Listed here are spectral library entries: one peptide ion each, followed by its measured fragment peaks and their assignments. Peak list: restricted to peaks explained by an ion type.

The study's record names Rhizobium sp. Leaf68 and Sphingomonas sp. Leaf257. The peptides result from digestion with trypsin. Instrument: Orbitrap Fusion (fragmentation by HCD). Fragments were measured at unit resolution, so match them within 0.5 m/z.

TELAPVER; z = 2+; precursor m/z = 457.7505
684.41  1000 <y6>; 500.31  980 <y4>; 231.12  951 <b2>; 203.10  811 <a2>; 571.32  676 <y5>; 250.71  264 <y4²⁺>; 344.17  193 <b3>; 175.13  182 <y1>; 685.36  137 <y6 M+1>; 483.27  124 <y4-NH3>;
501.18  99 <y4 M+1>; 326.23  90 <b3-H2O>; 572.27  61 <y5 M+1>; 157.09  39 <y1-H2O>; 403.20  39 <y3>; 415.30  39 <b4>; 287.12  37 <y2-NH3>; 304.17  30 <y2>; 397.19  29 <b4-H2O>; 813.51  26 <y7>;
213.15  24 <b2-H2O>
How sure: almost certain

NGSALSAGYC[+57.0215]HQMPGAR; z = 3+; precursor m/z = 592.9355
667.84  1000 <y12²⁺>; 400.23  734 <y4>; 724.57  533 <y13²⁺>; 588.78  509 <y10²⁺>; 760.09  431 <y14²⁺>; 659.36  384 <y6>; 531.27  379 <y5>; 172.07  267 <b2>; 956.44  247 <y8>; 401.15  221 <y4 M+1>;
136.05  205 <immonium Y>; 796.36  205 <y7>; 175.15  194 <y1>; 560.21  192 <y9²⁺ or b11²⁺>; 241.03  176 <b3-H2O>; 803.62  144 <y15²⁺>; 259.06  143 <b3>
How sure: almost certain

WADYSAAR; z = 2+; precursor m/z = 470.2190
682.32  1000 <y6>; 567.24  800 <y5>; 753.39  653 <y7>; 404.24  386 <y4>; 230.10  343 <a2>; 158.10  241 <y1-NH3>; 241.10  237 <b2-NH3>; 175.07  226 <y1>; 356.13  172 <b3-NH3>; 683.22  138 <y6 M+1>;
136.06  133 <immonium Y>; 258.11  131 <b2>; 317.17  130 <y3>; 508.25  114 <a4>; 568.14  99 <y5 M+1>; 377.19  76 <y7²⁺>; 754.41  70 <y7 M+1>; 246.14  70 <y2>; 229.14  63 <y2-NH3>; 664.30  58 <y6-H2O>
How sure: almost certain